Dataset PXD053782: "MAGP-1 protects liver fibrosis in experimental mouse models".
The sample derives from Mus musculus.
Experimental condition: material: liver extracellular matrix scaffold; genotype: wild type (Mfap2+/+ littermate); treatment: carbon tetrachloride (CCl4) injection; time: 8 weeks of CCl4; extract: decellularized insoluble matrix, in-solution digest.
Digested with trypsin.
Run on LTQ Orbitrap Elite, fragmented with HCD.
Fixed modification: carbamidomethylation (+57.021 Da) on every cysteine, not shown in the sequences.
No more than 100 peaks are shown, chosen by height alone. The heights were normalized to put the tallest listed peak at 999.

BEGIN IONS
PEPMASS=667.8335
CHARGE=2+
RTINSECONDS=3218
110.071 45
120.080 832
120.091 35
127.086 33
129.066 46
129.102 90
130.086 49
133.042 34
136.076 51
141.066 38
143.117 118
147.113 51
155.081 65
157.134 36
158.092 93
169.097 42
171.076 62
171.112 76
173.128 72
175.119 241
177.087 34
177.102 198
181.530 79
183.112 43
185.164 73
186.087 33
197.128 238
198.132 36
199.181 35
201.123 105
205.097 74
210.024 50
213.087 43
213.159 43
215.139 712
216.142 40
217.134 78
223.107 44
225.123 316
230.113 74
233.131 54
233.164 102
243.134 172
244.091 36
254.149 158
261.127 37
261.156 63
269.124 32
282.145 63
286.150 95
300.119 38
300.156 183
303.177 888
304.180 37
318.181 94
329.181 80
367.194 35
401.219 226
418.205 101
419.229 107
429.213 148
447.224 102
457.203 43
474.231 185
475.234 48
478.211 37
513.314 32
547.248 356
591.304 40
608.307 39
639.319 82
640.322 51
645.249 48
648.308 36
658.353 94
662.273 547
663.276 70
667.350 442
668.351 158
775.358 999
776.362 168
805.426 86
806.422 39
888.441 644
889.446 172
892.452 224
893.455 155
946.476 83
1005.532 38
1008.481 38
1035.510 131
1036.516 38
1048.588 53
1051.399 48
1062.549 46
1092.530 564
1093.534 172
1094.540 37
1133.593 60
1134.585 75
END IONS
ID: ELGFIIDEDQR
Estimated probability: 0.99
Next best: none close
Molecular formula: C58H91N15O21 | Error: +0.8 ppm | Explained intensity: 64% | Protein match: Interferon-induced very large GTPase 1 (Gvin1, Q80SU7) | Residues: 1239-1249 | Protein's organism: Mus musculus | Order not fixed by the main ion series: E1-L2
Peak labels: 120.080: immonium F | 143.117: internal LG-CO | 158.092: y1-NH3+ | 171.112: internal LG | 175.119: y1+ | 177.102: internal GF-CO | 205.097: internal GF | 215.139: a2+ | 216.142: a2+ isotope | 225.123: b2-H2O+ | 243.134: b2+ | 244.091: internal DQ | 282.145: b3-H2O+ | 286.150: y2-NH3+ | 300.156: b3+ | 303.177: y2+ | 304.180: y2+ isotope | 318.181: internal LGF | 418.205: y3+ | 419.229: a4+ | 429.213: b4-H2O+ | 447.224: b4+ | 547.248: y4+ | 645.249: y5-NH3+ | 662.273: y5+ | 663.276: y5+ isotope | 775.358: y6+ | 776.362: y6+ isotope | 888.441: y7+ | 889.446: y7+ isotope | 1035.510: y8+ | 1036.516: y8+ isotope | 1092.530: y9+ | 1093.534: y9+ isotope | 1094.540: y9+ 2nd isotope